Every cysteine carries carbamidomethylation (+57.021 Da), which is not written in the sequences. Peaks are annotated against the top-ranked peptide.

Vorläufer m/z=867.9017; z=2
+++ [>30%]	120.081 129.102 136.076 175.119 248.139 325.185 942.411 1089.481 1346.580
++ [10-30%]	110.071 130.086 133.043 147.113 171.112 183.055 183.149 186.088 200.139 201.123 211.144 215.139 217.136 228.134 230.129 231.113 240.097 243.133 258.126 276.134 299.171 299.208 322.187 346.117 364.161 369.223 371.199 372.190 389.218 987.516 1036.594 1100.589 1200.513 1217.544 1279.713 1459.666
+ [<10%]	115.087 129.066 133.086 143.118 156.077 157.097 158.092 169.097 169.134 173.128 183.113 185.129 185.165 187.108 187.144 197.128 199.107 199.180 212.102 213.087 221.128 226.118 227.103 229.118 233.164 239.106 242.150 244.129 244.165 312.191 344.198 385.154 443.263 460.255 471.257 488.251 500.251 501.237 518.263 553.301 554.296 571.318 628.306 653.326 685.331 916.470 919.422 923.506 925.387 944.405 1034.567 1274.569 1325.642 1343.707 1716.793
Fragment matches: 175.119 y_1 +R; 322.187 y_2 +F; 685.331 y_5 +SFE; 942.411 y_7 +PC; 1089.481 y_8 +F; 1217.544 y_9 +Q; 1346.580 y_10 +E; 1459.666 y_11 +L; 276.134 b_2 +QF; 389.218 b_3 +L; 518.263 b_4 +E; 158.092 y_1-NH3; 925.387 y_7-NH3; 1200.513 y_9-NH3; 258.126 b_2-H2O; 372.190 b_3-NH3; 500.251 b_4-H2O; 501.237 b_4-NH3; 628.306 b_5-H2O; 248.139 a_2; 120.081 imm F; 133.043 imm C(cam)
Top hit: QFLEQFPCSFEFR [0.99]
Modified residues: only the fixed ones; Elemental formula: C81H111N19O22S; Intensity explained: 38%; Backbone bonds with an ion: 8 of 12; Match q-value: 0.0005; Protein match: Myotubularin-related protein 9 (LOC118262205, A0A2H1W818); Position in protein: 412-424; Species: Spodoptera frugiperda; Neutral mass: 1733.789 Da; Order not fixed by the main ion series: Q1-F2, P7-C8, S9-E11

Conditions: Species in the dataset: Spodoptera frugiperda and Trichoplusia ni. Experimental condition: strain: Sf21; material: cells; extract: tryptic peptides, high pH reversed-phase prefractionated; method: MaxQuant Andromeda peak list, HCD FTMS. Proteolysis was carried out with trypsin. Fragment peaks have been charge-reduced to 1+ wherever their charge could be determined.